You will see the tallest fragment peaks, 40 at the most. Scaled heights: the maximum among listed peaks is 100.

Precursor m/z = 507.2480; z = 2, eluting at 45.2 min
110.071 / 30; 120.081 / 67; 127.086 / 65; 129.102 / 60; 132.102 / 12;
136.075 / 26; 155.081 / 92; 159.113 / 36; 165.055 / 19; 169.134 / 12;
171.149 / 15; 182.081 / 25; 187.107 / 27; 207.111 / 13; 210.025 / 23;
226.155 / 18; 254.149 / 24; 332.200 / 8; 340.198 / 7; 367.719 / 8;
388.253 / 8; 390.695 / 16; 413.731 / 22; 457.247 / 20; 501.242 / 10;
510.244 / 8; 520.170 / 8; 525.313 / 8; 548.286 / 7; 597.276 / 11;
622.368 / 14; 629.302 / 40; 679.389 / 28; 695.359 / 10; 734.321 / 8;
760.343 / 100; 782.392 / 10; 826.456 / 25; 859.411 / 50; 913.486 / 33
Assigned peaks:
182.081  y1
501.242  y3
629.302  y4
760.343  y5
859.411  y6
155.081  b2
254.149  b3
127.086  a2
226.155  a3
136.075  imm. Y
Best match: GPVMQRYY, firm
Mods: none; Matched intensity: 44%; Bond coverage: 5 of 7; Protein match: Nck-associated protein 1 (NCKAP1, Q9Y2A7); Measured neutral mass: 1012.481 Da; Order not shown by the fragments: G1-P2, R6-Y7
Further peaks fit a co-eluting peptide: VSFGPHAGKL, charge 2, m/z 506.78; its peaks: y1 132.102, b2 187.107, y4 388.253, y5 525.313, y6 622.368, y7 679.389, y8 826.456, y9 913.486

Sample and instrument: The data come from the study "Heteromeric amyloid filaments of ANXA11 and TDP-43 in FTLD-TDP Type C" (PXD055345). Sample origin: Homo sapiens. The sample was digested using chymotrypsin. The fragmentation method was HCD, and the measurements were made on Q Exactive Plus.